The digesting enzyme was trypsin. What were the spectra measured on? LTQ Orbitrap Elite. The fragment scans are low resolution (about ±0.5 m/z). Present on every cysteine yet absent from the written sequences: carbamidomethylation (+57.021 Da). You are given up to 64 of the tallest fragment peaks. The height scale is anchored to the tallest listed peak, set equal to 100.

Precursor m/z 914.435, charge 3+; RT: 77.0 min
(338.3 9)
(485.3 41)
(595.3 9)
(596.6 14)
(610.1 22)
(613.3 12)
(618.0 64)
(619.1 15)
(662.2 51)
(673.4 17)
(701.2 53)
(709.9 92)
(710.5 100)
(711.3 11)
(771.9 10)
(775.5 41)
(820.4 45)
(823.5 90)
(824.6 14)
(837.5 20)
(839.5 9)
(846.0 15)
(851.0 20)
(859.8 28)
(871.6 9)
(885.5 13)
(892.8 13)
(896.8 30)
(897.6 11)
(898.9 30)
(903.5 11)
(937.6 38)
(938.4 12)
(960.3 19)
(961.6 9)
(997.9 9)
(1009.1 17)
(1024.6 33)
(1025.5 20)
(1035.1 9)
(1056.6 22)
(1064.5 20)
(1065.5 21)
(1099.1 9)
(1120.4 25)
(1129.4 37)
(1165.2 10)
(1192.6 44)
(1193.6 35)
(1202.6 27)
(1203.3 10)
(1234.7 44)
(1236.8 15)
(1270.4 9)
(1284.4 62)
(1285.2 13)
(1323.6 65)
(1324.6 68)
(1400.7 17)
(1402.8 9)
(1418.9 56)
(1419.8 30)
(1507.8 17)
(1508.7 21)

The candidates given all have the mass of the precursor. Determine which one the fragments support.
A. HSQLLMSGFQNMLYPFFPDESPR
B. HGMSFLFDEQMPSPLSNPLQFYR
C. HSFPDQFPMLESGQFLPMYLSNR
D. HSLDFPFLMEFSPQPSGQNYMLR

The peptide is HGMSFLFDEQMPSPLSNPLQFYR (B). Matched fragment ions of the b and y series: 3 for A, 30 for B, 2 for C and 7 for D.

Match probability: 99%
Ions assigned:
- 338.3: y2
- 485.3: y3
- 595.3: y4-H2O
- 613.3: y4
- 618.0: y10 2+
- 662.2: b11 2+
- 673.4: b6
- 709.9: y12 2+
- 775.5: y13 2+
- 820.4: b7
- 823.5: y6
- 824.6: y6 M+1
- 839.5: y14 2+
- 859.8: b15 2+
- 937.6: y7
- 938.4: y7 M+1
- 960.3: b17 2+
- 1024.6: y8
- 1025.5: y8 M+1
- 1035.1: y17 2+
- 1064.5: b9
- 1129.4: b20 2+
- 1165.2: y19 2+
- 1192.6: b10
- 1193.6: b10 M+1
- 1202.6: b21 2+
- 1234.7: y10
- 1284.4: b22 2+
- 1323.6: b11
- 1418.9: y12
- 1419.8: y12 M+1
- 1507.8: b13